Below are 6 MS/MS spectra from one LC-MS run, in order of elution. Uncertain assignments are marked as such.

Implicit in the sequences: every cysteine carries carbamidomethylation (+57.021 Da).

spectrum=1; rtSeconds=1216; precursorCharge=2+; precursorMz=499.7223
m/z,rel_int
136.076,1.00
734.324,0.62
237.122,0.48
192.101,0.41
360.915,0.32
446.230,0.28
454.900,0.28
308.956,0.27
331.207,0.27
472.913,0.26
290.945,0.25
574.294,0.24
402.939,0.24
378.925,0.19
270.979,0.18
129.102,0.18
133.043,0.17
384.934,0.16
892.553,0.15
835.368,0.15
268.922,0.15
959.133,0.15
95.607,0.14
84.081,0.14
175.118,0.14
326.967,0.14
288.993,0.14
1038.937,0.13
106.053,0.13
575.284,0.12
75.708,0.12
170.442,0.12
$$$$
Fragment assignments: 175.12 y1; 331.21 y3; 446.23 y4; 574.29 y5; 734.32 y6; 835.37 y7; 237.12 a2; 133.04 imm. C(cam); 136.08 imm. Y
Sequences that fit:
  YTCQN[+0.9840]GVR (prob. 98%)
Calculated monoisotopic mass: 997.4287 Da; Bond coverage: 6 of 7; From protein: MlpA (BATR1942_06160, A0ABM5LWN6)

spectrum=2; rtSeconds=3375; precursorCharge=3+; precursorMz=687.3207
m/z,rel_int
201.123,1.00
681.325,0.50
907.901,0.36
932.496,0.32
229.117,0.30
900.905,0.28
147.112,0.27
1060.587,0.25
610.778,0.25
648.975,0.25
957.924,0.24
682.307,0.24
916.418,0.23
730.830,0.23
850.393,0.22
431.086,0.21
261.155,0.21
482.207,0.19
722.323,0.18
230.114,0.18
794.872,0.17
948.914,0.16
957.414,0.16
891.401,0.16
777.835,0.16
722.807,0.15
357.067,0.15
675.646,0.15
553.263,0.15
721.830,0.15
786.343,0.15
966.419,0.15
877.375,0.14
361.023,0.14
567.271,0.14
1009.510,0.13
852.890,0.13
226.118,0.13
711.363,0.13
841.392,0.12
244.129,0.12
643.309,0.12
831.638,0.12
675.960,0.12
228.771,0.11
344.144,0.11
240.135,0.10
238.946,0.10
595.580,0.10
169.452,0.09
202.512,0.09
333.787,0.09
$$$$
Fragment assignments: 147.11 y1; 261.16 y2; 711.36 y6; 682.31 y11^2+; 730.83 y12^2+; 794.87 y13^2+; 916.42 y15^2+; 648.98 y16^3+; 229.12 b2; 344.14 b3; 482.21 b8^2+; 610.78 b10^2+; 957.41 b16^2+; 244.13 y2-NH3; 721.83 y12-H2O^2+; 722.32 y12-NH3^2+; 850.39 y14-NH3^2+; 907.90 y15-NH3^2+; 891.40 b15-H2O^2+; 948.91 b16-NH3^2+; 201.12 a2
Sequences that fit:
  DLDQKPLDEKEYSSLNK with a calcium ion in place of two protons (+37.947 Da) (unlocalised) (prob. 90%)
From protein: Spore membrane component (BATR1942_09340, A0ABM5LYI6)

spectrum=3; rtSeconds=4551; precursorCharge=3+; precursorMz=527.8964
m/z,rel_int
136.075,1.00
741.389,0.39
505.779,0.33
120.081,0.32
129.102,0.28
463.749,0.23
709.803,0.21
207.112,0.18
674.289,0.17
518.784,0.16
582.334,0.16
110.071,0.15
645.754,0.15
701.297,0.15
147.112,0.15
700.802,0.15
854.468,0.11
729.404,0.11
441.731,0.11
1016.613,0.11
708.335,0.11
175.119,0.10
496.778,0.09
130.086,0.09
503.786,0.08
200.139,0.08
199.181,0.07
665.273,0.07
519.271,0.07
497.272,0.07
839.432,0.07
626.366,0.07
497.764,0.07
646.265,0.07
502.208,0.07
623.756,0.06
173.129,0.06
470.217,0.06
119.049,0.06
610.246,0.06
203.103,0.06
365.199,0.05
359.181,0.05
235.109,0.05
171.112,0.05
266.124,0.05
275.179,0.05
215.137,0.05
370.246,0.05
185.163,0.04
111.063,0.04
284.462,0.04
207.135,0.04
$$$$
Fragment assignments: 147.11 y1; 623.76 y10^2+; 674.29 y11^2+; 709.80 y12^2+; 235.11 b2; 129.10 y1-H2O; 130.09 y1-NH3; 665.27 y11-H2O^2+; 700.80 y12-H2O^2+; 701.30 y12-NH3^2+; 207.11 a2; 136.08 imm. Y
Sequences that fit:
  YATDQIVEYANEK with a calcium ion in place of two protons (+37.947 Da) (unlocalised) (prob. 40%)

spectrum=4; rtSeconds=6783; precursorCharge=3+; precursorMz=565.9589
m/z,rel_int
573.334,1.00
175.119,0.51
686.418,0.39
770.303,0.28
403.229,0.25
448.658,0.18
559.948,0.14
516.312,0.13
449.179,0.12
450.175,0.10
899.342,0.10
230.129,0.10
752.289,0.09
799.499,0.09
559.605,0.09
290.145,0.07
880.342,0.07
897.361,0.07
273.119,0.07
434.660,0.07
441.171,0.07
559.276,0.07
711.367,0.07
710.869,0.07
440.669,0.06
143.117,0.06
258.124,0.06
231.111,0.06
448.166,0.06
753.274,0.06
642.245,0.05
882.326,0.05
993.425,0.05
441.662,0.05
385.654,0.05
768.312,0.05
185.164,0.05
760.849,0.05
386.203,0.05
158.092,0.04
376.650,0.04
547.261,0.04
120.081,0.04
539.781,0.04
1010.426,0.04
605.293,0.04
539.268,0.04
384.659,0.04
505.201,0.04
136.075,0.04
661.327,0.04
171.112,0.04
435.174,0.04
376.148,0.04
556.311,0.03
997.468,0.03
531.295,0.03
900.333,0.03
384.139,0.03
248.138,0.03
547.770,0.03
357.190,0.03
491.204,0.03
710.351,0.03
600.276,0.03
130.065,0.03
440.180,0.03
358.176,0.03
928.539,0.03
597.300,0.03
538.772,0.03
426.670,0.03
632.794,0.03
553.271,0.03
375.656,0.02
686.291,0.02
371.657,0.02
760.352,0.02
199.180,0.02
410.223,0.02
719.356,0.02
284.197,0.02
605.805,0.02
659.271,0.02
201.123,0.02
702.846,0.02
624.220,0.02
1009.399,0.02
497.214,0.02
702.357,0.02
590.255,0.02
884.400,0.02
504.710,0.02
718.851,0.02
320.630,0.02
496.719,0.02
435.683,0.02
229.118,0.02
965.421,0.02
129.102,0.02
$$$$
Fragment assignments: 175.12 y1; 290.15 y2; 403.23 y3; 516.31 y4; 573.33 y5; 686.42 y6; 799.50 y7; 928.54 y8; 597.30 y10^2+; 661.33 y11^2+; 710.87 y12^2+; 897.36 b7; 158.09 y1-NH3; 273.12 y2-NH3; 386.20 y3-NH3; 556.31 y5-NH3; 702.36 y12-NH3^2+; 258.12 b2-H2O; 357.19 b3-H2O; 358.18 b3-NH3; 880.34 b7-NH3; 993.43 b8-NH3; 248.14 a2; 559.95 p-H2O^3+; 143.12 int LG-CO; 171.11 int LG; 201.12 int LD-CO; 229.12 int LD; 284.20 int LLG; 120.08 imm. F; 711.37 y12^2+ 13C
Sequences that fit:
  QFVQDQELLGILDR plus a sodium ion in place of a proton (+21.982 Da), site not determined (prob. 90%)
From protein: Spore coat protein (BATR1942_02180, A0ABM5LUP9)

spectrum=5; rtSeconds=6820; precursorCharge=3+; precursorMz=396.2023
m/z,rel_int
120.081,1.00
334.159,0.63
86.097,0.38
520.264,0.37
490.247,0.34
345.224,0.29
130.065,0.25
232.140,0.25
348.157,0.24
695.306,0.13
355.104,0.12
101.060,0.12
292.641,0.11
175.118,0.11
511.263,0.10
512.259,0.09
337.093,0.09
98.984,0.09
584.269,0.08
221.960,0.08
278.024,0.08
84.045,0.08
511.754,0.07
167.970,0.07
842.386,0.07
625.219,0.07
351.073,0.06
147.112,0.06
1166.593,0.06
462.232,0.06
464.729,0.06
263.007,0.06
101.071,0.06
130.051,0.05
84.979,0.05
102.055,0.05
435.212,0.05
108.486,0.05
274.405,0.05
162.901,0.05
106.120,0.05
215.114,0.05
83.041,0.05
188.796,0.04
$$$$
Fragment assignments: 175.12 y1; 232.14 y2; 345.22 y3; 435.21 y7^2+; 520.26 y9^2+; 695.31 b6; 215.11 y2-NH3; 511.26 y9-H2O^2+; 511.75 y9-NH3^2+; 86.10 imm. L/I; 120.08 imm. F; 512.26 y9-NH3^2+ 13C
Sequences that fit:
  FGLIPEFIGR and a calcium ion in place of two protons (+37.947 Da), position not fixed by the fragments (prob. 90%)
From protein: ATP-dependent Clp protease ATP-binding subunit ClpX (clpX, A0ABM5LZN5)

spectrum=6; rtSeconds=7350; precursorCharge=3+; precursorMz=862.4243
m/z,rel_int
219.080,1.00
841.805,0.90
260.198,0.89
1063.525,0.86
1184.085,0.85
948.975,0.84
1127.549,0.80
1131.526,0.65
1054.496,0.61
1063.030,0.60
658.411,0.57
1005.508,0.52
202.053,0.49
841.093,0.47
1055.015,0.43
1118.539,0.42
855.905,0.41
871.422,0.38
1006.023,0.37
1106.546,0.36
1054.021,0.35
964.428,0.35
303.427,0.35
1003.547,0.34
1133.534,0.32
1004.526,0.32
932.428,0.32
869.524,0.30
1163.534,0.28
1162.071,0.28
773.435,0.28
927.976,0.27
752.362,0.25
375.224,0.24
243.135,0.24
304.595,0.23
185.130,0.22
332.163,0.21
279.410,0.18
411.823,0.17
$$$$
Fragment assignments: 260.20 y2; 375.22 y3; 658.41 y6; 773.44 y7; 948.98 y18^2+; 1005.51 y19^2+; 1063.03 y20^2+; 1127.55 y21^2+; 1184.09 y22^2+; 219.08 b2; 332.16 b3; 1054.02 y20-H2O^2+; 1118.54 y21-H2O^2+; 841.09 p-CH4SO^3+; 243.14 int LE; 1063.53 y20^2+ 13C
Sequences that fit:
  AM[+15.9949]LEDISVLTGGEVITEDLGLDLK and a calcium ion in place of two protons (+37.947 Da), position not fixed by the fragments (prob. 40%)

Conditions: Organism: Bacillus atrophaeus ATCC 9372. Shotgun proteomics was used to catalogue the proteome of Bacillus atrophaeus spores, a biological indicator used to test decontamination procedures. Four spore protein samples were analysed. Sample conditions: strain: ATCC 9372; material: spores; extract: SDS-PAGE single band, trypsin digest. Cleaved with trypsin. The mass spectrometer used for acquisition was Q Exactive HF.